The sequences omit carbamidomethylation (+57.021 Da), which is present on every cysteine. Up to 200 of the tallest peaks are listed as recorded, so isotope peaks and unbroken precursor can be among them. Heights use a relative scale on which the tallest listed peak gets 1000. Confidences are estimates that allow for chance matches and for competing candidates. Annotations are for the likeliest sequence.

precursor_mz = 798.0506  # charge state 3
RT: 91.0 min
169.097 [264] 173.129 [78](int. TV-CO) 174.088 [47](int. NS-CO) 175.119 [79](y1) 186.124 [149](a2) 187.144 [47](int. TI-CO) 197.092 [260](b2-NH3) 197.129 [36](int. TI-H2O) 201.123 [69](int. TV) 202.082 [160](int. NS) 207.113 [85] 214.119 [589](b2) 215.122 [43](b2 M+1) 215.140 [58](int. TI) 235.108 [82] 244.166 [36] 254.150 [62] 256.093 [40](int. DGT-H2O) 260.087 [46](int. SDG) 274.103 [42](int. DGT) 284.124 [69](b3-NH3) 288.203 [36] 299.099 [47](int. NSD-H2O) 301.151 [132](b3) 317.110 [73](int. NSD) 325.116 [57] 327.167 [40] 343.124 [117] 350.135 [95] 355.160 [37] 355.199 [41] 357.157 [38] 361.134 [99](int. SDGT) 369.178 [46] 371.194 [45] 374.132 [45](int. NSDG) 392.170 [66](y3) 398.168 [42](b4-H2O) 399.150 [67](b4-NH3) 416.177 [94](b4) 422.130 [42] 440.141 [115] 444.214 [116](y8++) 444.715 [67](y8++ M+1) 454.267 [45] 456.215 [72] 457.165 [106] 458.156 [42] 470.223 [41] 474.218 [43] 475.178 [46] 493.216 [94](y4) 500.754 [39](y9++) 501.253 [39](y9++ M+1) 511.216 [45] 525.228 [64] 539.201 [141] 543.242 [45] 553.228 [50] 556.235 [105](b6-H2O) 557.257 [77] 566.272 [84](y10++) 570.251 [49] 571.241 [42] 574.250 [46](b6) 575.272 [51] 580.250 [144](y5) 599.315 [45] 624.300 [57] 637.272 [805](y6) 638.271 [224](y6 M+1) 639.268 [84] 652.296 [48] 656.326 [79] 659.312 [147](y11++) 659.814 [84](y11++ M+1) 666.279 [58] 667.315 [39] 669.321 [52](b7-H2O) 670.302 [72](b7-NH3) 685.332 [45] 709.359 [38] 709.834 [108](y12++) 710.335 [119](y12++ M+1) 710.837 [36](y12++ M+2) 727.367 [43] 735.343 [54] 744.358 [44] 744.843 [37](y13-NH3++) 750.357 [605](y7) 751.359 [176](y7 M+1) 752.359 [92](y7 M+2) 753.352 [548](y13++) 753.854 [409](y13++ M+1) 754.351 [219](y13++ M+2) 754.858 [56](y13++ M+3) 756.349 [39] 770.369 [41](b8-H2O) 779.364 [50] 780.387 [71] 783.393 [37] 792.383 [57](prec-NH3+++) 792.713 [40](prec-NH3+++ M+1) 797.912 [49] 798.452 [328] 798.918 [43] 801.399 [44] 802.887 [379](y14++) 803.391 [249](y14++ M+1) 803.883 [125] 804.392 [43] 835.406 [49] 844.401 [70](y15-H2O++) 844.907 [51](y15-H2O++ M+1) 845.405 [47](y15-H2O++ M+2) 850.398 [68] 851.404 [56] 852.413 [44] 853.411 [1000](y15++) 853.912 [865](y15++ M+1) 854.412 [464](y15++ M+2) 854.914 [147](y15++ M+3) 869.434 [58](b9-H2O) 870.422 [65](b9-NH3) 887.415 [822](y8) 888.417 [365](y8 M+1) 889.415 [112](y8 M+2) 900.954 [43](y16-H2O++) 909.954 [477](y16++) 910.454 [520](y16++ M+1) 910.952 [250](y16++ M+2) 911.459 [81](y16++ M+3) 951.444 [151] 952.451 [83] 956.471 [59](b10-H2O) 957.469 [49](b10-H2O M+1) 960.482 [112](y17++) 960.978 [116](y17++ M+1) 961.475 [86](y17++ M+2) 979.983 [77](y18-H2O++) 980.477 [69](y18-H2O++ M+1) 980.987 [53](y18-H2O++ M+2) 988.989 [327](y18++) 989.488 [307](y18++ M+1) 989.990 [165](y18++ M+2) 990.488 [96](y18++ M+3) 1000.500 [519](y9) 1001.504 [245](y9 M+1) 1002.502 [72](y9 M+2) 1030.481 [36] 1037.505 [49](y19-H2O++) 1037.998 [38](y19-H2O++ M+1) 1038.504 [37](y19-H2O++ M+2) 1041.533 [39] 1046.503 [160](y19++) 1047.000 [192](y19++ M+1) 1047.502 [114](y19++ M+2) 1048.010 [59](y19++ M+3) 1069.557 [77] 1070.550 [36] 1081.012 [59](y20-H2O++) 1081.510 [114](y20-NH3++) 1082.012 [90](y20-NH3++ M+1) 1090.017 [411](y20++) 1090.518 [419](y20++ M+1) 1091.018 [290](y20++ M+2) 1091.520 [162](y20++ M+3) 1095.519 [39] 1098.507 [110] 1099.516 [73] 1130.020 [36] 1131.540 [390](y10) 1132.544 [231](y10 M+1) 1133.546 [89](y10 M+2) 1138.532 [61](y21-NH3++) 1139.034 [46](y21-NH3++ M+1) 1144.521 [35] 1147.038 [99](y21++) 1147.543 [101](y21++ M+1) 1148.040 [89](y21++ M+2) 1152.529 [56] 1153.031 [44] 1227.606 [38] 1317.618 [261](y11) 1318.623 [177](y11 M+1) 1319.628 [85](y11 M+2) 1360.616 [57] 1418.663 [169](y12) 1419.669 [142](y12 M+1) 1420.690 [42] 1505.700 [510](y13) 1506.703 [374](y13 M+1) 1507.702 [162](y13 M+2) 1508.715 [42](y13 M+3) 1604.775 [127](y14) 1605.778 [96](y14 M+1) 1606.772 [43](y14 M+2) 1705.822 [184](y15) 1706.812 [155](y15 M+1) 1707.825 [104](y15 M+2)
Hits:
1. VNSDGTITVSTWMLHLGSTGCR | firm
Precursor error: -0.5 ppm | Explained intensity: 82% | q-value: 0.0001 | Measured neutral mass: 2391.130 Da | Stretches of unproven order: G20-C21
Probably mixed in: YADFFTAIDGDTMK/2 at m/z 797.86, with 235.108 is b2; 350.135 is b3; 666.279 is y6; 779.364 is y7; 850.398 is y8; 951.444 is y9; 1098.507 is y10; 1360.616 is y12

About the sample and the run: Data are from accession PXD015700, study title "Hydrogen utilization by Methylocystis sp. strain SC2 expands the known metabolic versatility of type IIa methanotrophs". This one is from Methylocystis hydrogenophila. The sample: strain: SC2; material: cells. enzyme=trypsin. Measurements were performed with Q Exactive as the instrument.